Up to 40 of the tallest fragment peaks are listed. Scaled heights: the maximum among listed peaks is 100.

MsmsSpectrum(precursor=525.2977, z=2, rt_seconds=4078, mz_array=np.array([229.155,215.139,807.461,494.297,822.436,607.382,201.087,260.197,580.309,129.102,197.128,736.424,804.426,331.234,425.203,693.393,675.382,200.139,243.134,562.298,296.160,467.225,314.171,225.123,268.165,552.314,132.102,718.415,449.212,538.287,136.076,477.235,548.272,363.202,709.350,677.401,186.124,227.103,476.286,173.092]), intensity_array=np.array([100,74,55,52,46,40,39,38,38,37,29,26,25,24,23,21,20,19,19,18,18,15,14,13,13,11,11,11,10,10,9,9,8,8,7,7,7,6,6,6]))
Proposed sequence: ELAEIYAKL
Confidence: 0.99
Could also be: none
Mods: none | Calculated monoisotopic mass: 1048.5805 Da | Mass error: +0.4 ppm | Bond coverage: 7 of 8 | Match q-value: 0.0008 | Source protein: ATP-binding cassette sub-family F member 3 (ABCF3, Q9NUQ8) | Position in protein: 287-295 | Observed mass: 1048.581 Da
Fragment annotation: y1 (132.102), immonium Y (136.076), internal AE-CO (173.092), internal AK (200.139), internal AE (201.087), a2 (215.139), b2-H2O (225.123), b2 (243.134), y2 (260.197), b3-H2O (296.160), b3 (314.171), y3 (331.234), internal YAK (363.202), b4-H2O (425.203), y4-H2O (476.286), internal AEIY (477.235), y4 (494.297), b5-H2O (538.287), y5 (607.382), y6-H2O (718.415), y6 (736.424), y7 (807.461)

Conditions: Source species: Homo sapiens. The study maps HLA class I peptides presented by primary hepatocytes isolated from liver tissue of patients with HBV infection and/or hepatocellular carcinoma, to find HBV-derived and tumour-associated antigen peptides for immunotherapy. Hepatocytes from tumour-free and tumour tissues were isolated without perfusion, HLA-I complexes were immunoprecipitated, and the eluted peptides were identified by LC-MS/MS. Measurement was carried out with no protease digestion. The peptide ions were fragmented by HCD; the mass spectrometer was Orbitrap Fusion Lumos.